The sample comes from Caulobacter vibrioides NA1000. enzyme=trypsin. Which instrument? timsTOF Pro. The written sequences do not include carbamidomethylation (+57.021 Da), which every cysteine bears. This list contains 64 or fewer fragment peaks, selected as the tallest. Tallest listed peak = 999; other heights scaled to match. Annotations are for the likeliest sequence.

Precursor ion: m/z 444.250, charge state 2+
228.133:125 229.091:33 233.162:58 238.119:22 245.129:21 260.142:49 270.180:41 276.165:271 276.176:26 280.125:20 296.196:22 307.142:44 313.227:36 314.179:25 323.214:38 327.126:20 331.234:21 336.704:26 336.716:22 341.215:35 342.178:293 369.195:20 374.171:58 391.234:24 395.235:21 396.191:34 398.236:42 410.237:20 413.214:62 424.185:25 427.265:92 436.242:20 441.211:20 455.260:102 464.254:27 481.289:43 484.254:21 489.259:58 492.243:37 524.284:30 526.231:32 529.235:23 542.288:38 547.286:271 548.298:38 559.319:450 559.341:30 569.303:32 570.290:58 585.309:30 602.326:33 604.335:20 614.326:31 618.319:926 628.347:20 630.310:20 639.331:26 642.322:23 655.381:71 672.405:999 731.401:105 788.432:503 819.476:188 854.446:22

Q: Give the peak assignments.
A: 228.133 -> internal AGV, 270.180 -> b(3), 276.165 -> y(2), 341.215 -> b(4), 374.171 -> y(3)-17, 398.236 -> b(5), 547.286 -> y(5), 618.319 -> y(6), 731.401 -> y(7), 788.432 -> y(8)

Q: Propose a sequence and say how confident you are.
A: VGLAGVDTR [99%]

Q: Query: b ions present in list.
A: b3, b4 and b5.

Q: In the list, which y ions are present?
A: y2, y5, y6, y7 and y8.

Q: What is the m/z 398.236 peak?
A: m/z 398.236 corresponds to b(5), i.e. the first 5 residues (VGLAG), charge 1+.